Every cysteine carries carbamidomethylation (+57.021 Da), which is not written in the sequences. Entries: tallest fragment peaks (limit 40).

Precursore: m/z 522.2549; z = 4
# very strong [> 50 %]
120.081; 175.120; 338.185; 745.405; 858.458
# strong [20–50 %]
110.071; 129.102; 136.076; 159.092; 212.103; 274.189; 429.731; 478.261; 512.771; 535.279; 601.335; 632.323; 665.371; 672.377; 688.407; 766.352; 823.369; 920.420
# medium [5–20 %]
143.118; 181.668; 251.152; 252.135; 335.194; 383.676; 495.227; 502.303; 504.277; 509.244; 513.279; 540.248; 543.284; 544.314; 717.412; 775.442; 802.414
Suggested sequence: IHLHELDPNPPGPESDYR
Confidence: secure, 99%
Next best: none
PTMs: none
Molecular formula: C92H136N26O30
Theoretical neutral mass: 2084.9916 Da
Precursor mass error: -0.5 ppm
Bond coverage: 10 of 17
Stretches of unproven order: I1-H2, L3-D7, P13-E14, S15-D16
Interpreted peaks:
- immonium H, 110.071
- immonium Y, 136.076
- y1, 175.120
- PN internal, 212.103
- b2, 251.152
- PPG internal, 252.135
- y2, 338.185
- y6^2, 383.676
- b7^2, 429.731
- b8^2, 478.261
- HELD internal, 495.227
- y9^2, 509.244
- b9^2, 535.279
- y4, 540.248
- b11^2, 632.323
- y6, 766.352
- y7, 823.369
- b7, 858.458
- y8, 920.420

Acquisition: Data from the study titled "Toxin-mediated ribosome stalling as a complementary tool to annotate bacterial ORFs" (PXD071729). The sample is from Mycobacterium tuberculosis H37Rv. Digested with trypsin. Recorded on Orbitrap Eclipse.